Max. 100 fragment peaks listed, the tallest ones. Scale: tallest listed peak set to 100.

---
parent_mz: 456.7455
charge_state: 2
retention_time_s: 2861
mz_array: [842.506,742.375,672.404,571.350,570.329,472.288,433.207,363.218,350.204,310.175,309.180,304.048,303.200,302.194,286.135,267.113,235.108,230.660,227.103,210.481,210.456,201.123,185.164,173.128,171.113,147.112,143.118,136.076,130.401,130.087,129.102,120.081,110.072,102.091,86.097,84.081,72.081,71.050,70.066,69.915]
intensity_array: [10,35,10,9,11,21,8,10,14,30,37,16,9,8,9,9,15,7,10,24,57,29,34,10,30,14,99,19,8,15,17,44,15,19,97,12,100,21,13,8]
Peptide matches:
#1 AVGDLFYK: 98%
PTMs: none
Theoretical neutral mass: 911.4753 Da
Precursor error: +1.3 ppm
Intensity explained: 55%
Cleavages seen: 4 of 7
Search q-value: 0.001
Order not fixed by the main ion series: A1-V2, G3-D4, L5-F6
Ions assigned:
- 72.081: V immonium
- 84.081: K-NH3 immonium
- 86.097: L/I immonium
- 120.081: F immonium
- 129.102: y1-H2O
- 130.087: y1-NH3
- 136.076: Y immonium
- 143.118: a2
- 147.112: y1
- 171.113: b2
- 310.175: y2
- 433.207: GDLF internal
- 570.329: y4
- 742.375: y6

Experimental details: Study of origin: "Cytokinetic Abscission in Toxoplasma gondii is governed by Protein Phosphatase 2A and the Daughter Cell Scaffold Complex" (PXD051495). Organism of origin: Toxoplasma gondii. The proteins were cleaved with trypsin. These spectra were measured on Q Exactive HF.